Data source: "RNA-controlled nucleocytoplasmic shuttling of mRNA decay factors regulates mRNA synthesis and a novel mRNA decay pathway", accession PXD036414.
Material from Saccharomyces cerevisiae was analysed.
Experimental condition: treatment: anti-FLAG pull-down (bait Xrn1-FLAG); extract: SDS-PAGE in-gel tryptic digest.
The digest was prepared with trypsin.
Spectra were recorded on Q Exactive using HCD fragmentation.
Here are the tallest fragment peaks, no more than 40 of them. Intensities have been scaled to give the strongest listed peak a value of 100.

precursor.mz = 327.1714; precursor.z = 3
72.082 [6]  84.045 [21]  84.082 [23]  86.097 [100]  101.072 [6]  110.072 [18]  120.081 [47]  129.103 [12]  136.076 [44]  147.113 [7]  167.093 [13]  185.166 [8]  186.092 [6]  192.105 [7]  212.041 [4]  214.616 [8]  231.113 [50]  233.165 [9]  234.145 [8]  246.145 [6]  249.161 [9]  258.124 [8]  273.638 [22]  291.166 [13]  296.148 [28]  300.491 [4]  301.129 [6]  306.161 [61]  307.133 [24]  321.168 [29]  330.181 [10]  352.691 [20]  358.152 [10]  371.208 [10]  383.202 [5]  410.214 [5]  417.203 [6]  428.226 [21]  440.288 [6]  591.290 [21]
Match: QFIYH[Carbamidomethyl]SK (medium)
Marked peaks:
84.045  immonium Q-NH3
84.082  immonium K-NH3
86.097  immonium L/I
101.072  a1
110.072  immonium H
120.081  immonium F
129.103  y1-H2O
136.076  immonium Y
147.113  y1
214.616  y3^2+
234.145  y2
258.124  b2-H2O
296.148  y4^2+
321.168  prec-H2O^3+
352.691  y5^2+
358.152  internal YH[Carbamidomethyl]
371.208  b3-H2O
410.214  y3-H2O
417.203  b6^2+
428.226  y3
591.290  y4